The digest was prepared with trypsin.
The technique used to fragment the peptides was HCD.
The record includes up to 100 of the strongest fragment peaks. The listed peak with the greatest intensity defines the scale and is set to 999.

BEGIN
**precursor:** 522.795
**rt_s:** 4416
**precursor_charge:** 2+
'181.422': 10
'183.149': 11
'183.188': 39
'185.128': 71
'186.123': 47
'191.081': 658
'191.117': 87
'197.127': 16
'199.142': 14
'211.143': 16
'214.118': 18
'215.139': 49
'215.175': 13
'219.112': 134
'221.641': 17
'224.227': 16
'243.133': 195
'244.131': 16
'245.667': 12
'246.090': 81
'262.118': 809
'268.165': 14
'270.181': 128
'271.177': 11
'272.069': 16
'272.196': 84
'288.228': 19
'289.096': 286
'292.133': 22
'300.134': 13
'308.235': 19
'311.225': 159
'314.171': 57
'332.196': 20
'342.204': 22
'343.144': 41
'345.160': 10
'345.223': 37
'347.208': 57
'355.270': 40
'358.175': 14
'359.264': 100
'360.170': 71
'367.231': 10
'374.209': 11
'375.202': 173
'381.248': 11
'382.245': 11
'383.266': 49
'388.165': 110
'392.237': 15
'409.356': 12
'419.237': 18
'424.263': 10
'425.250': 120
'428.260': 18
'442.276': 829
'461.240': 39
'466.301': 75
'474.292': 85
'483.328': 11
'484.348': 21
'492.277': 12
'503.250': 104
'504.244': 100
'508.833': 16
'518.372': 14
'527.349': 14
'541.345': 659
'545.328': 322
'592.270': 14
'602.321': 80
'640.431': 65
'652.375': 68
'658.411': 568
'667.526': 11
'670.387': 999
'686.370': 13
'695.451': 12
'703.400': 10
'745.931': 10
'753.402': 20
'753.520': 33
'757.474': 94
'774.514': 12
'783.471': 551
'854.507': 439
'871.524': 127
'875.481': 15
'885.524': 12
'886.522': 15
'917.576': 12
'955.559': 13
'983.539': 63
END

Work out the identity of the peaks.
345.22 y3 +GLR; 442.28 y4 +P; 221.64 y4++; 541.35 y5 +V; 271.18 y5++; 670.39 y6 +E; 783.47 y7 +L; 392.24 y7++; 854.51 y8 +A; 191.08 b1 +[Carbamyl]-F; 262.12 b2 +A; 375.20 b3 +L; 504.24 b4 +E; 424.26 y4-H2O; 425.25 y4-NH3; 652.38 y6-H2O; 347.21 a3; 185.13 AL internal; 197.13 VP internal; 215.14 LE-CO internal; 243.13 LE internal; 268.17 PGL internal; 314.17 ALE internal; 342.20 LEV internal; 367.23 VPGL internal

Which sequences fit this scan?
[Carbamyl]-FALEVPGLR (confidence 99%)

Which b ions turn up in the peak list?
b1, b2, b3 and b4.

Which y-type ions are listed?
y3, y4, y5, y6, y7 and y8.